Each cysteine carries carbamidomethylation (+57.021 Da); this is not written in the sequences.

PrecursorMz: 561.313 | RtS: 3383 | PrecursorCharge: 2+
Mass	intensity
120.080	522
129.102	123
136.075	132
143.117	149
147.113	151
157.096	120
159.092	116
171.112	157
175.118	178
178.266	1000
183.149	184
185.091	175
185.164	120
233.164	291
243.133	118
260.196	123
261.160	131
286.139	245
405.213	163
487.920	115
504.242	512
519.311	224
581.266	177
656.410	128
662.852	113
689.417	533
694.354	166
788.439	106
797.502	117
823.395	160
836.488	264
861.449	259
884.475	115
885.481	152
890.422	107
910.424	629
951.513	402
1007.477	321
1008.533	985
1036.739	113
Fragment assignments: y(1) +K 147.11 | y(2) +L 260.20 | y(5) +ATS 519.31 | y(7) +GL 689.42 | y(8) +F 836.49 | y(9) +D 951.51 | y(10) +G 1008.53 | b(2) +IG 171.11 | b(3) +D 286.14 | y(1)-H2O 129.10 | a(2) 143.12 | Imm-F 120.08
Best candidate: IGDFGLATSLK
Conf.: near certain
Next best: -
Share of listed intensity explained: 39%; Cleavages seen: 7 of 10; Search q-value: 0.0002; From protein: Interferon-induced, double-stranded RNA-activated protein kinase (EIF2AK2, A0A096NH56); Residues: 428-438; Observed mass: 1120.611 Da; Order not fixed by the main ion series: G5-L6, A7-S9

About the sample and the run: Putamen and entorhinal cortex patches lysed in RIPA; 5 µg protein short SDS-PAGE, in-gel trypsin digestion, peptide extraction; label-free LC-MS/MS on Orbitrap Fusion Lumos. Sample details: organism: Papio (baboon). Enzyme: trypsin. For these measurements the instrument was Orbitrap Fusion Lumos and fragmentation was done by HCD.